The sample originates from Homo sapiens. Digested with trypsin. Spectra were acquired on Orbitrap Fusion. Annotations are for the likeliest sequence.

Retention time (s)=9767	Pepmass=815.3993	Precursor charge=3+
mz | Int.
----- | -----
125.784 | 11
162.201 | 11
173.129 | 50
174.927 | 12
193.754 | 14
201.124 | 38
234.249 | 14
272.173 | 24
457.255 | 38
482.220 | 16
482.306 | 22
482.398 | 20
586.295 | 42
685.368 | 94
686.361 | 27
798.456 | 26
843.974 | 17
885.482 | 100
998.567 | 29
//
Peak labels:
* 173.129 = a2+
* 201.124 = b2+
* 272.173 = y2+
* 457.255 = y4+
* 586.295 = y5+
* 685.368 = y6+
* 798.456 = y7+
* 885.482 = y8+
* 998.567 = y9+
Likeliest peptide: SIEWDLEDLDETISIVEANPR (probable)
Modifications: none
Calculated monoisotopic mass: 2443.1755 Da
Cleavages seen: 8 of 20
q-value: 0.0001
Source protein: Syntaxin-6 (STX6, O43752)
Residues: 56-76